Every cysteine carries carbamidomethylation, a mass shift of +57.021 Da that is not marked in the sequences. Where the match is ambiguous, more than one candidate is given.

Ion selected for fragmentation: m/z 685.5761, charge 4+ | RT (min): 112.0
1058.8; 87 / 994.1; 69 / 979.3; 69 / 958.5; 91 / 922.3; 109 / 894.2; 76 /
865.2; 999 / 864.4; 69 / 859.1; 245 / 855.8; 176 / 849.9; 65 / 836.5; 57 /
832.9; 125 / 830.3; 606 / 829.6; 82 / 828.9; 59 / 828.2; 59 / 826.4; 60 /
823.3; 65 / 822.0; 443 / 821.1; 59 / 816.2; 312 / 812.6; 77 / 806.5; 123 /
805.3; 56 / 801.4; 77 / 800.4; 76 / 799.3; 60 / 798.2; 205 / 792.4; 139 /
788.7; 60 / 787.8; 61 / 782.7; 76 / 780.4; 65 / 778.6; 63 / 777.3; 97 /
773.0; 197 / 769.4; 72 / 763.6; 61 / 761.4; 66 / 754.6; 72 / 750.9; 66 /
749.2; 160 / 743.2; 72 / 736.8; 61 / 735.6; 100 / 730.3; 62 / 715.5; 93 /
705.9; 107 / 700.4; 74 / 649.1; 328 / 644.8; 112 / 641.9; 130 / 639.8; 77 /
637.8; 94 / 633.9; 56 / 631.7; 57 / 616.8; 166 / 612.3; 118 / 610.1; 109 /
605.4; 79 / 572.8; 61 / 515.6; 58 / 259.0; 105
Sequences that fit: {"DKGRLSEEDIERMVKEAEEFAEE": 0.99}
Theoretical neutral mass: 2738.2705 Da; Share of listed intensity explained: 41%; Bond coverage: 12 of 22; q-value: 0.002; Protein: Endoplasmic reticulum chaperone BiP (bip1, P36604); Location: 534-556
Annotated peaks: 865.2 b22^3; 830.3 b14^2; 822.0 b21^3; 798.2 b20^3; 855.8 y14^2; 749.2 b19^3; 832.9 y21^3; 259.0 y2-H2O; 958.5 b16^2; 1058.8 b18^2; 894.2 b15^2; 769.4 b7-NH3; 994.1 b17^2; 780.4 b13^2

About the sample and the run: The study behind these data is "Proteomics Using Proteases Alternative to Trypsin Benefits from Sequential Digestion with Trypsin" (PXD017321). Organism: Schizosaccharomyces pombe OY26. Sample conditions: strain: oy26; material: whole cell lysate; extract: in-gel digest with AspN. Enzyme: Asp-N. The mass spectrometer used was LTQ Orbitrap Elite, with CID as the fragmentation method. The fragment scans are low resolution (about ±0.5 m/z).